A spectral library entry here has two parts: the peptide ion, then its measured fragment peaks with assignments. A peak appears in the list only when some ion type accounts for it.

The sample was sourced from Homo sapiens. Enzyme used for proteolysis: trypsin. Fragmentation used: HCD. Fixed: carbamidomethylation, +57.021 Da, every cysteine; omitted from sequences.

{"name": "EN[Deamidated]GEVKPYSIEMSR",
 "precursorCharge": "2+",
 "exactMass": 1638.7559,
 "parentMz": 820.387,
 "peakList": {"982.468": [100, "y8"], "811.380": [27, "p-H2O++"], "413.131": [24, "b4-H2O"], "175.119": [23, "y1"], "1110.564": [19, "y9"], "698.352": [15, "y12++"], "431.142": [11, "b4"], "502.215": [9, "a5"], "755.866": [8, "y13++"], "555.786": [8, "y9++"], "302.099": [7, "b3"], "136.076": [7, "imm(Y)"], "530.211": [7, "b5"], "102.055": [6, "a1"], "1209.628": [6, "y10"], "228.171": [6, "internal VK"], "512.198": [5, "b5-H2O"], "658.303": [5, "b6"], "284.088": [5, "b3-H2O"], "722.353": [5, "y6"], "393.192": [5, "y3"], "401.167": [4, "internal N[Deamidated]GEV"], "885.415": [4, "y7"], "187.072": [3, "internal GE"], "217.082": [3, "a2"], "262.150": [3, "y2"], "522.233": [3, "y4"], "245.076": [3, "b2"], "605.317": [2, "y10++"], "491.736": [2, "y8++"], "229.117": [2, "internal EV"], "201.122": [2, "internal SI"], "159.076": [2, "internal GE-CO"], "635.318": [2, "y5"], "173.128": [2, "internal SI-CO"]}}
Estimated confidence: 0.99

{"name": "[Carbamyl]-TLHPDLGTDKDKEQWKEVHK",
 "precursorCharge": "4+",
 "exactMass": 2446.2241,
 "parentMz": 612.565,
 "peakList": {"395.206": [100, "b3"], "284.172": [80, "y2"], "266.163": [67, "y2-H2O"], "640.379": [57, "y5"], "607.287": [54, "b5"], "494.274": [51, "y4-H2O"], "864.945": [50, "y14++ iso1"], "548.281": [40, "y18++++"], "512.284": [38, "y4"], "240.135": [36, "b2-H2O"], "921.486": [34, "y15++ iso1"], "864.438": [34, "y14++"], "777.387": [21, "b7"], "826.456": [20, "y6"], "383.241": [20, "y3"], "367.212": [19, "a3"], "548.530": [19, "y18++++ iso1"], "920.989": [18, "y15++"], "685.019": [18, "y17+++"], "969.505": [18, "y16-H2O++"], "727.888": [18, "y11++"], "1018.521": [17, "y17-NH3++"], "655.341": [17, "y10-NH3++"], "614.319": [17, "y15+++"]}}
Estimated confidence: 0.99